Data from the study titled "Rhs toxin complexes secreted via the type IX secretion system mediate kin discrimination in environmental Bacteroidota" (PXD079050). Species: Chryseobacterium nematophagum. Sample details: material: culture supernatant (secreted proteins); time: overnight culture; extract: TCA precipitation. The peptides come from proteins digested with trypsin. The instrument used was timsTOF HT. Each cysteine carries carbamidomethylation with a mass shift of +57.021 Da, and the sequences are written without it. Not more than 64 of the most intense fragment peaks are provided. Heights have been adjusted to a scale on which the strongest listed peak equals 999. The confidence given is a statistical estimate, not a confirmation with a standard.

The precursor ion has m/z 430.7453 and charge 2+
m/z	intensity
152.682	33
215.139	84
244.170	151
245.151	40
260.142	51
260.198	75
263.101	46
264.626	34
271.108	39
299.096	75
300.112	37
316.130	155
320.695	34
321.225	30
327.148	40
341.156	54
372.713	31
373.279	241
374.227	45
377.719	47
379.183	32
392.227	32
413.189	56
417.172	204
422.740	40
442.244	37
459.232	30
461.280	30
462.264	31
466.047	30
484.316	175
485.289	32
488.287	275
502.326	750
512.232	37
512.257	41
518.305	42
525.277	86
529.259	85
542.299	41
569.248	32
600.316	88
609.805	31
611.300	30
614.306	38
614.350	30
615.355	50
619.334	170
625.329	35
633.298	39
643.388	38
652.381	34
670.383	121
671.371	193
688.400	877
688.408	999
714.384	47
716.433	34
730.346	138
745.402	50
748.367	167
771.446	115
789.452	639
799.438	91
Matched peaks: 260.198 [y2]; 373.279 [y3]; 502.326 [y4]; 688.400 [y5]; 789.452 [y6]; 714.384 [b6]; 484.316 [y4-18]; 671.371 [y5-17]; 771.446 [y6-18]; 316.130 [int. WE]; 542.299 [int. WELL]
Top candidate: ATWELLK - very high, 99%
Modifications: none; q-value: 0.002; Residues whose order the peaks leave open: none